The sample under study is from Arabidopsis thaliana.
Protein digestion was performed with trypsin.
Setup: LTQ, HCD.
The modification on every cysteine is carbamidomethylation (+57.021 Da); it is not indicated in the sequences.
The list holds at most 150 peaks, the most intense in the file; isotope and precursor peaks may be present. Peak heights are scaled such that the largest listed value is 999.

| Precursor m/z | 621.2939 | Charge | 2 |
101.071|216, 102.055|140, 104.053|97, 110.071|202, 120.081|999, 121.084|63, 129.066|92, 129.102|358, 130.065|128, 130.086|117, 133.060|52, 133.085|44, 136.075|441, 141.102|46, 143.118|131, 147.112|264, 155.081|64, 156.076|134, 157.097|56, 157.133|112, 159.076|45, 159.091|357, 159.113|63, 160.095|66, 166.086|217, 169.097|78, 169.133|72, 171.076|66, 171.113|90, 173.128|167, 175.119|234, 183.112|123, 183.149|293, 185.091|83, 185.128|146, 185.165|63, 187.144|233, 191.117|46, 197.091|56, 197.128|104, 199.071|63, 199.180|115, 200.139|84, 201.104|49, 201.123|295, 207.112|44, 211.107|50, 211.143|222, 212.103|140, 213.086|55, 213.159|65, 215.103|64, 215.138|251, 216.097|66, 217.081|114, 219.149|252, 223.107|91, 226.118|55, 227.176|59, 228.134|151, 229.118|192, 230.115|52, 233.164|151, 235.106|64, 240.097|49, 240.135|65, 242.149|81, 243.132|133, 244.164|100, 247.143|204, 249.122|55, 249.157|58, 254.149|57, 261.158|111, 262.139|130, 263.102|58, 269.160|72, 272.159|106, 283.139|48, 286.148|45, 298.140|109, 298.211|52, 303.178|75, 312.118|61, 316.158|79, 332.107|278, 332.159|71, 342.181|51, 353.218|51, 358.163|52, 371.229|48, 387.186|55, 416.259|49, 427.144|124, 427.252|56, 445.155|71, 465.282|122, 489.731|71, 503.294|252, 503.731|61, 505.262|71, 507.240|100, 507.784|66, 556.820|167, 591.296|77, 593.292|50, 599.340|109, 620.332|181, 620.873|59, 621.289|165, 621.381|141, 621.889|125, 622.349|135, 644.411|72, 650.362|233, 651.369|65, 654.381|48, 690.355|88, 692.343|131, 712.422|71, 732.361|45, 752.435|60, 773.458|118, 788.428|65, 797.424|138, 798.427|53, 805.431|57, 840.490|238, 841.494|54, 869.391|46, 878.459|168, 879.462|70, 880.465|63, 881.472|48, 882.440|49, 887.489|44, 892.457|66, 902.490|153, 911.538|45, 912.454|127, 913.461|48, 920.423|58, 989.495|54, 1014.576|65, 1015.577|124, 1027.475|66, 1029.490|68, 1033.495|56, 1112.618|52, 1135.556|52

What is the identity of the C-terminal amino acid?
Arginine, i.e. R.

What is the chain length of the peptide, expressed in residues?
Number of residues: 10.

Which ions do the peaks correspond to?
175.119  y(1) +R
303.178  y(2) +Q
416.259  y(3) +L
503.294  y(4) +S
650.362  y(5) +F
797.424  y(6) +F
912.454  y(7) +D
1027.475  y(8) +D
215.103  b(2) +(ac)-AT
445.155  b(4) +DD
286.148  y(2)-NH3
197.091  b(2)-H2O
312.118  b(3)-H2O
427.144  b(4)-H2O
101.071  Imm-Q
120.081  Imm-F
121.084  Imm-F 13C
651.369  y(5) 13C
798.427  y(6) 13C
913.461  y(7) 13C

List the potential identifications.
(ac)-ATDDFFSLQR, 0.99
Probable second peptide in the scan: KLDLELQQSLTSLEDK, charge 3, m/z 620.67; its peaks: y(1) 147.112, y(2) 262.139, y(5) 591.296, b(5) 599.340, y(6) 692.343, b(6) 712.422, y(7) 805.431, y(8) 892.457